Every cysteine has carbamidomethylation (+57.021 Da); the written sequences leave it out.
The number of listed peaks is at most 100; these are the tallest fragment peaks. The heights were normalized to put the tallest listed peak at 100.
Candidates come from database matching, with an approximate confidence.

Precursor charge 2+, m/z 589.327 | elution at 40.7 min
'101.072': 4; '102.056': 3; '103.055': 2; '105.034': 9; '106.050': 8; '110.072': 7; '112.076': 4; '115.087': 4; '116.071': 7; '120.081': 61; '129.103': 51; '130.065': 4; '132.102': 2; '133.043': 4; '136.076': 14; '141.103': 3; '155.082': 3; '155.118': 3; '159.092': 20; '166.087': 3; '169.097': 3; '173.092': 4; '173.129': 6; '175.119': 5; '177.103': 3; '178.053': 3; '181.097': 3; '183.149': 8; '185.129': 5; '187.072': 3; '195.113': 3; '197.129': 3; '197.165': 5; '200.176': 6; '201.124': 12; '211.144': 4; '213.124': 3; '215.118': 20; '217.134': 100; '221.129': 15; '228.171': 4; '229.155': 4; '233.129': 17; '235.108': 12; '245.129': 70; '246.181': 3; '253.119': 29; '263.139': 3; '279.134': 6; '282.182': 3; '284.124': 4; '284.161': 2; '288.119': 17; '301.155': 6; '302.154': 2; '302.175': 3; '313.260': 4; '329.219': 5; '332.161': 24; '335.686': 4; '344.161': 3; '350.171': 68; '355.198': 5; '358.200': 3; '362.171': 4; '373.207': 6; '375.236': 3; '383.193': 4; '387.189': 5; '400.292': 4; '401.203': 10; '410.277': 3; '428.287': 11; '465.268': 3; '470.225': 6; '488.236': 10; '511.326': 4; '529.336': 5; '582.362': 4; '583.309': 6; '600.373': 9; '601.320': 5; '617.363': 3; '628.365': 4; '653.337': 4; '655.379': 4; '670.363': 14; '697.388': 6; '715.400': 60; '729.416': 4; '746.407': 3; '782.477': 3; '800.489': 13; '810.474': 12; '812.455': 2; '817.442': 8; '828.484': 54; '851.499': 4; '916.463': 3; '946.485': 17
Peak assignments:
- y1+, 106.050
- y2+, 253.119
- y3+, 350.171
- b2+, 228.171
- b3+, 329.219
- b4+, 428.287
- b5+, 529.336
- b6+, 600.373
- b7+, 715.400
- b7++, 358.200
- b8+, 828.484
- y2-H2O+, 235.108
- y3-H2O+, 332.161
- b2-NH3+, 211.144
- b4-H2O+, 410.277
- b5-H2O+, 511.326
- b6-H2O+, 582.362
- b7-H2O+, 697.388
- b8-H2O+, 810.474
- a2+, 200.176
- a4+, 400.292
- a8+, 800.489
- int. TAD, 288.119
- int. TVTA, 373.207
- int. VTAD, 387.189
- int. TADI, 401.203
- immonium F, 120.081
Proposed sequence: KVTVTADIPFS
Confidence in the match: 99%
Formula: C54H88N12O17; Calculated mass: 1176.6390 Da; Intensity explained: 43%; Cleavages seen: 9 of 10; Precursor neutral mass: 1176.639 Da

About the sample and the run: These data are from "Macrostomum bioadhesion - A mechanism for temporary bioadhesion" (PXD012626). Biological source: Macrostomum lignano. The sample: strain: DV1; material: tail tissue; extract: deglycosylated. Proteolysis was carried out with Lys-N. Run on Q Exactive, fragmented with HCD.